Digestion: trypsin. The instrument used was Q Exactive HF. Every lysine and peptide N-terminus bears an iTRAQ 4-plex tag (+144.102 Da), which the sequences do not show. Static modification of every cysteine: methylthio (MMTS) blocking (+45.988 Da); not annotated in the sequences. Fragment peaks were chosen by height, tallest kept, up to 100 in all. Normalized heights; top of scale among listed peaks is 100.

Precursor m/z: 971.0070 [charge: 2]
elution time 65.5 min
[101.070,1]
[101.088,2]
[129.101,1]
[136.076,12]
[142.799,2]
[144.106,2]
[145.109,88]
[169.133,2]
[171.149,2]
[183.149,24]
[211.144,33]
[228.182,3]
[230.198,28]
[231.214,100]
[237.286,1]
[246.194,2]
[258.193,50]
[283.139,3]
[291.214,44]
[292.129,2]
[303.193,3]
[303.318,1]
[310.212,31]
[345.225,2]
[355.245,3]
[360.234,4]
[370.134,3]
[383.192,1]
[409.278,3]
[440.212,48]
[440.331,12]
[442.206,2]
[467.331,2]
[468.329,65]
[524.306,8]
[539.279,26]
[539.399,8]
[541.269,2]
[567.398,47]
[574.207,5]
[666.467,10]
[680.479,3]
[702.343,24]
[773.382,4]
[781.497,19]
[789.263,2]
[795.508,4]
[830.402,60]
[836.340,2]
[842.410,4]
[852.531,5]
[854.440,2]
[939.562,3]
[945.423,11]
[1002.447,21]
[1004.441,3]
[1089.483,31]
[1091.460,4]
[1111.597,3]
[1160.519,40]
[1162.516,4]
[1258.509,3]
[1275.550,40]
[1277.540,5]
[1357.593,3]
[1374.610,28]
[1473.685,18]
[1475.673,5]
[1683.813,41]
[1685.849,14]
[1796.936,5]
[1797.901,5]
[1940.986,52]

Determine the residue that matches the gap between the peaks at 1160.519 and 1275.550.
The spacing comes out at 115.031. That corresponds to aspartate (D), residue mass 115.027.

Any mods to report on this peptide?
No, there is none to report.

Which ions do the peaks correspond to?
y1 +K = 291.214, y2 +C = 440.212, y3 +V = 539.279, y4 +Y = 702.343, y5 +A = 773.382, y6 +G = 830.402, y7 +D = 945.423, y8 +G = 1002.447, y9 +S = 1089.483, y10 +A = 1160.519, y11 +D = 1275.550, y12 +V = 1374.610, y13 +V = 1473.685, y15 +PI = 1683.813, y15++ = 842.410, b1 +L = 258.193, b2 +P = 355.245, b3 +I = 468.329, b4 +V = 567.398, b5 +V = 666.467, b6 +D = 781.497, b7 +A = 852.531, b8 +S = 939.562, y11-NH3 = 1258.509, y12-NH3 = 1357.593, a1 = 230.198, a3 = 440.331, int(PI-CO) = 183.149, int(PI) = 211.144, int(GAY) = 292.129, int(PIV) = 310.212, int(PIVV) = 409.278, int(PIVVD) = 524.306, immonium Y = 136.076, tag ion = 145.109

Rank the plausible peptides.
LPIVVDASGDGAYVCK
Reliability: very high

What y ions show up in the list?
y1, y2, y3, y4, y5, y6, y7, y8, y9, y10, y11, y12, y13 and y15.

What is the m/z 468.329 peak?
Ion: b3. m/z: 468.329. Corresponds to the first 3 residues (LPI), charge 1+.